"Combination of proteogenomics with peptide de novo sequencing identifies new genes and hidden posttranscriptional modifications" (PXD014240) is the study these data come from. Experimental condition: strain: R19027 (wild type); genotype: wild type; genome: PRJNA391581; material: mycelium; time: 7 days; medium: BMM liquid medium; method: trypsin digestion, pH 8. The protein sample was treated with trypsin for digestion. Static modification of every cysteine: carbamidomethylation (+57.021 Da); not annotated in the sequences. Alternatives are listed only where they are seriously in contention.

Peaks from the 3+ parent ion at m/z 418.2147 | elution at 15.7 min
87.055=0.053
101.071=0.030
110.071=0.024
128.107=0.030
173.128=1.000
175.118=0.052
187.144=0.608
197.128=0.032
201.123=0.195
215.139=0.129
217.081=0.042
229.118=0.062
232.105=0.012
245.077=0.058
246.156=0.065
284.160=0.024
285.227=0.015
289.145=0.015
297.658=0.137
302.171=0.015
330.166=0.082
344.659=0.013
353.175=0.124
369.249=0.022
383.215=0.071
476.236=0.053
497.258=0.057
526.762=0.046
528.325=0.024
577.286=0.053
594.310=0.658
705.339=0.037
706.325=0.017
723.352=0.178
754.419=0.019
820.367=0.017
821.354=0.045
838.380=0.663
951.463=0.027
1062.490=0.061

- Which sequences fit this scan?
  SLTLDEPNHAR
Match confidence: 99%

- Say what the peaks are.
  173.128 (a2) | 838.380 (y7) | 594.310 (y5) | 187.144 (internal-LT-28) | 201.123 (b2) | 723.352 (y6) | 297.658 (y5(2+)) | 215.139 (internal-LT) | 353.175 (y6-18(2+)) | 330.166 (internal-TLD) | 383.215 (y3) | 246.156 (y2) | 229.118 (internal-LD) | 245.077 (internal-DE) | 497.258 (y4) | 577.286 (y5-17) | 476.236 (y8(2+)) | 87.055 (imm. N) | 175.118 (y1) | 526.762 (y9(2+)) | 821.354 (y7-17) | 217.081 (internal-DE-28) | 705.339 (y6-18) | 197.128 (internal-LT-18) | 951.463 (y8) | 110.071 (imm. H) | 284.160 (b3-18) | 820.367 (y7-18) | 706.325 (y6-17) | 302.171 (b3) | 289.145 (y5-17(2+))

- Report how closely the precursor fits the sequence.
  The deviation from the calculated m/z of 418.2142 is +1.2 ppm.

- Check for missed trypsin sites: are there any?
  The peptide contains none.